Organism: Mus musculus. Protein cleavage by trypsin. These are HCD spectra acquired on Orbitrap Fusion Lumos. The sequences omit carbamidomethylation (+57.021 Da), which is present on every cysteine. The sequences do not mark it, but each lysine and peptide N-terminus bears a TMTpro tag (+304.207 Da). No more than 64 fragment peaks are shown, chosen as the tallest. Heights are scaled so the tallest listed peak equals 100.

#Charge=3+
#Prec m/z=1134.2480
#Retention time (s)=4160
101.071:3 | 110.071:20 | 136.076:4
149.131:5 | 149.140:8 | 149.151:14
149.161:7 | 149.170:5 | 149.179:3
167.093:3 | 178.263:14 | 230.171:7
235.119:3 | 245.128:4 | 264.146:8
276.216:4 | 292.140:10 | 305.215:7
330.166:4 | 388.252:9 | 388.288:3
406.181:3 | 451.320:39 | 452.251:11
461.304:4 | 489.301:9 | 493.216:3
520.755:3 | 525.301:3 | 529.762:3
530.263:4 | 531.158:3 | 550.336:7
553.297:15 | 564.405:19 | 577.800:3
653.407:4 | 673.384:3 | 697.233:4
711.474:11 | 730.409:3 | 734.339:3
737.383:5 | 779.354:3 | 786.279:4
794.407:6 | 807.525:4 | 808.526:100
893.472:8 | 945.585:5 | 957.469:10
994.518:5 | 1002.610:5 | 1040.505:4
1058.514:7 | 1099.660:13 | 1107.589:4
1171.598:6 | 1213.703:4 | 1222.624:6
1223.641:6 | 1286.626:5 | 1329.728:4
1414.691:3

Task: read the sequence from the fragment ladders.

Taking the precursor at m/z 1134.2480 with its charge of 3+, we get a neutral mass of 3399.722 Da.

y series, C-terminal residue first, counted from water plus a proton (19.018):
y1 451.320: +432.302 = K(+304.21)
y2 564.405: +113.085 = L/I
y3 711.474: +147.069 = F
y4 808.526: +97.052 = P
y5 945.585: +137.059 = H
y6 1002.610: +57.025 = G
y7 1099.660: +97.050 = P
y8 1213.703: +114.043 = N
End of the y ladder to MH+: 2187.03 = a gap that this step does not resolve

b series, N-terminal residue first, counted from a proton (1.007):
b1 452.251: +451.244 = M(+15.99) with the terminal +304.21
b2 553.297: +101.046 = T
b4 737.383: +184.086 = a mass that would fit P + S
b5 794.407: +57.024 = G
b6 957.469: +163.062 = Y
b7 1058.514: +101.045 = T
b8 1171.598: +113.084 = L/I
b9 1286.626: +115.028 = D
b10 1414.691: +128.065 = Q

The complement of y 1213.703 lies 773.34 from b 1414.691: a gap that this step does not resolve

What the steps support is M(ox)T(184.086 Da)GYTLDQ(773.34 Da)NPGHPFLK; they leave the rest open. L is written for L/I.

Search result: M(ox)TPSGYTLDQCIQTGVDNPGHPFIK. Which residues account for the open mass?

The gap of 184.086 is PS, calculated 184.085.
The gap of 773.34 is C(cam)IQTGVD, calculated 773.338.
Calculated mass 3399.709 Da; observed 3399.722 Da.

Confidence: near certain
What each peak is:
451.320	y(1)
564.405	y(2)
711.474	y(3)
808.526	y(4)
945.585	y(5)
1002.610	y(6)
1099.660	y(7)
550.336	y(7)++
1213.703	y(8)
1222.624	y(19)++
452.251	b(1)
553.297	b(2)
737.383	b(4)
794.407	b(5)
957.469	b(6)
1058.514	b(7)
1171.598	b(8)
1286.626	b(9)
1414.691	b(10)
489.301	b(2)-CH4SO
673.384	b(4)-CH4SO
730.409	b(5)-CH4SO
893.472	b(6)-CH4SO
994.518	b(7)-CH4SO
1040.505	b(7)-H2O
525.301	a(2)
235.119	int. HP
245.128	int. PF
292.140	int. PGH
330.166	int. TLD
406.181	int. NPGH
101.071	immonium Q
110.071	immonium H
136.076	immonium Y
305.215	intact tag